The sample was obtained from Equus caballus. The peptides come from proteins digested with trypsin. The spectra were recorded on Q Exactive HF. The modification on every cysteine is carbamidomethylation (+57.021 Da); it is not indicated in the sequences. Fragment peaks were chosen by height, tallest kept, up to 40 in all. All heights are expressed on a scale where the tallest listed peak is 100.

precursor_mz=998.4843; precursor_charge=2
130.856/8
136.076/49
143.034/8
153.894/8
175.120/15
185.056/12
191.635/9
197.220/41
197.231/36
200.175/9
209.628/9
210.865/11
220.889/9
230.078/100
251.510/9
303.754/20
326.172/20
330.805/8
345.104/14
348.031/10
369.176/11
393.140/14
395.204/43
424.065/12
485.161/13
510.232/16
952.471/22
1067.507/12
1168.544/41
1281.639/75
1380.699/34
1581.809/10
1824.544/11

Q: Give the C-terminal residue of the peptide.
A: R, that is, arginine.

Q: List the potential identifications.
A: DNDASLVITDLTLDDYGR (99%)

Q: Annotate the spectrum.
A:
m/z 230.078: b2
m/z 1281.639: y11
m/z 136.076: immonium Y
m/z 395.204: y3
m/z 1168.544: y10
m/z 1380.699: y12
m/z 952.471: y8
m/z 510.232: y4
m/z 175.120: y1
m/z 345.104: b3
m/z 485.161: b5-H2O
m/z 1067.507: y9

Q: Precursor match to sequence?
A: Calculated m/z: 998.4789; error: +5.4 ppm.

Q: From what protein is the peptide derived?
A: Hyaluronan and proteoglycan link protein 1 (HAPLN1, Q28381), residues 119 to 136.

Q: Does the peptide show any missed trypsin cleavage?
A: No missed cleavages.

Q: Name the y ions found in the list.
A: y1, y3, y4, y8, y9, y10, y11 and y12.